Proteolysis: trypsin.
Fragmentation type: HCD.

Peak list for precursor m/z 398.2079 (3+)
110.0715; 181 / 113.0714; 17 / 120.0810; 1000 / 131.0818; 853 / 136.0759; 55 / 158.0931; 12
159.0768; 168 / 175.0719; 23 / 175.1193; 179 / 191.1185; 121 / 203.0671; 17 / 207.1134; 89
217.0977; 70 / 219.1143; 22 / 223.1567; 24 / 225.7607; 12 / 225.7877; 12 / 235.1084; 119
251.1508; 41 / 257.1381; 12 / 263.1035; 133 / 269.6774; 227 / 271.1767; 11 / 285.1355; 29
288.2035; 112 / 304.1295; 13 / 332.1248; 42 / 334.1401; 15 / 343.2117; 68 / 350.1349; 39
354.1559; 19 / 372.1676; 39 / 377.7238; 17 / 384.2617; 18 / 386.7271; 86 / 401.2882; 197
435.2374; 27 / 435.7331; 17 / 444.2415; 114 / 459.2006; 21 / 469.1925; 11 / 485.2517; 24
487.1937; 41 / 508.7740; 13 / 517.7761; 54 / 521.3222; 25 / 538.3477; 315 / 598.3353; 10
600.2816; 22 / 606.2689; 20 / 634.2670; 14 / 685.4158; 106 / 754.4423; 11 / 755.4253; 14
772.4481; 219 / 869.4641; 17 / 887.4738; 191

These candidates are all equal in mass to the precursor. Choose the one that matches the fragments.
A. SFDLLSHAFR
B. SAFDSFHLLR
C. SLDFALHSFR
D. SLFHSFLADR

Result: B, SAFDSFHLLR. Matched ions (b and y): 3 for A, 13 for B, 1 for C and 2 for D.

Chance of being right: 99%
Ions assigned:
* 175.1193 = y1
* 288.2035 = y2
* 401.2882 = y3
* 538.3477 = y4
* 269.6774 = y4++
* 685.4158 = y5
* 343.2117 = y5++
* 772.4481 = y6
* 386.7271 = y6++
* 887.4738 = y7
* 444.2415 = y7++
* 517.7761 = y8++
* 159.0768 = b2
* 158.0931 = y1-NH3
* 271.1767 = y2-NH3
* 384.2617 = y3-NH3
* 521.3222 = y4-NH3
* 754.4423 = y6-H2O
* 755.4253 = y6-NH3
* 377.7238 = y6-H2O++
* 869.4641 = y7-H2O
* 435.2374 = y7-H2O++
* 508.7740 = y8-H2O++
* 131.0818 = a2
* 175.0719 = DS-CO internal
* 191.1185 = AF-CO internal
* 203.0671 = DS internal
* 207.1134 = SF-CO internal
* 217.0977 = SF-H2O internal
* 219.1143 = AF internal
* 223.1567 = HL-CO internal
* 235.1084 = SF internal
* 251.1508 = HL internal
* 257.1381 = FH-CO internal
* 263.1035 = FD internal
* 285.1355 = FH internal
* 332.1248 = FDS-H2O internal
* 334.1401 = AFD internal
* 350.1349 = FDS internal
* 354.1559 = SFH-H2O internal
* 372.1676 = SFH internal
* 485.2517 = SFHL internal
* 487.1937 = DSFH internal
* 110.0715 = Imm-H
* 120.0810 = Imm-F